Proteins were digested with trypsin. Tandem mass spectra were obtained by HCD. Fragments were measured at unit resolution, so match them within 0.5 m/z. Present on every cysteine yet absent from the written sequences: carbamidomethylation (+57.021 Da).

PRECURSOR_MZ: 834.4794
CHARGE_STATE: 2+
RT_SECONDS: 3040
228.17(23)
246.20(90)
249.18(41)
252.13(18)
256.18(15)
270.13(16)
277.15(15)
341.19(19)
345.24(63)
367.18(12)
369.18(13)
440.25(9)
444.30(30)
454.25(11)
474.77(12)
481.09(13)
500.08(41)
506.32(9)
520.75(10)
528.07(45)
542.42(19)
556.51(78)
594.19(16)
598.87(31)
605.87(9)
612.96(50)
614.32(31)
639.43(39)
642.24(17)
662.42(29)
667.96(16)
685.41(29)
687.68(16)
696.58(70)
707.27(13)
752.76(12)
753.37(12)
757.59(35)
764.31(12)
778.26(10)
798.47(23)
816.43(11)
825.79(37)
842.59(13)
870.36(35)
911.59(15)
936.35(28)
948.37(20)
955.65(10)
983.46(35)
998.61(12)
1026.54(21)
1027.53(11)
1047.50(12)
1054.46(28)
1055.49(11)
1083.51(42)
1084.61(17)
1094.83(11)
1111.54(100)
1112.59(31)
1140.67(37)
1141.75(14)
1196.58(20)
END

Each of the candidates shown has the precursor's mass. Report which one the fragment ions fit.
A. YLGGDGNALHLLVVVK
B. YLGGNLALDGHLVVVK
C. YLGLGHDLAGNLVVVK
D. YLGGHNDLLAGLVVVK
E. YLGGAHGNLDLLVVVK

Choose D, YLGGHNDLLAGLVVVK. b and y ions with a match: 15 for A, 12 for B, 12 for C, 24 for D and 15 for E.

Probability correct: 99%
Fragment annotation:
228.17 → y2-18
246.20 → y2
249.18 → a2
277.15 → b2
345.24 → y3
444.30 → y4
556.51 → b11^2
612.96 → b12^2
614.32 → y6
639.43 → y12^2
642.24 → b6
667.96 → y13^2
685.41 → y7
696.58 → y14^2
798.47 → y8
825.79 → p-18^2
870.36 → b8
911.59 → y9
983.46 → b9
1026.54 → y10
1027.53 → y10 13C
1054.46 → b10
1055.49 → b10 13C
1111.54 → b11
1112.59 → b11 13C
1140.67 → y11
1141.75 → y11 13C
1196.58 → a12